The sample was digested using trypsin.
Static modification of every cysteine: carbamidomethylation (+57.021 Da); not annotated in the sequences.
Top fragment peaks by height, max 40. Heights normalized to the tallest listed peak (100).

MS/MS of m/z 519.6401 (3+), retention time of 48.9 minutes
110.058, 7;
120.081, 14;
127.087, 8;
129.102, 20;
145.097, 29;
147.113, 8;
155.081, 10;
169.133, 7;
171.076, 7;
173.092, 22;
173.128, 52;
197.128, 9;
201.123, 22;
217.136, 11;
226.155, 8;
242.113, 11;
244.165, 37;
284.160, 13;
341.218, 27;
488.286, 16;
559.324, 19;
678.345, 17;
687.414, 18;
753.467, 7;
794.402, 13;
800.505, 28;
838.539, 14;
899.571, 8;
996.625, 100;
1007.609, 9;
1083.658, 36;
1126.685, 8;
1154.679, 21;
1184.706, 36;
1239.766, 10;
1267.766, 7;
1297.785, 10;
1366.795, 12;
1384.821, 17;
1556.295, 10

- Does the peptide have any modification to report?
  No modification to report.

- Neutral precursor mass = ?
  1555.898 Da. Working: subtract the proton mass 1.00728 from the m/z, then multiply by 3.

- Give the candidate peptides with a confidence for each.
  ATSLTSPVLKAPFPK - near certain

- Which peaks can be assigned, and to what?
  immonium F at 120.081; y1-H2O at 129.102; a2 at 145.097; y1 at 147.113; b2-H2O at 155.081; internal PV-CO at 169.133; b2 at 173.092; internal SL-CO at 173.128; internal PV at 197.128; internal SL at 201.123; y2-H2O at 226.155; b3-H2O at 242.113; y2 at 244.165; internal SPV at 284.160; y4 at 488.286; y5 at 559.324; y6 at 687.414; y7 at 800.505; y8 at 899.571; y9 at 996.625; y10 at 1083.658; y11 at 1184.706; y12 at 1297.785; y13 at 1384.821
Probably co-isolated: RKLDARPGLFLEPTDFAK, charge 4, m/z 519.29; its peaks: y6 at 678.345; b9 at 1007.609; b10 at 1154.679; b11 at 1267.766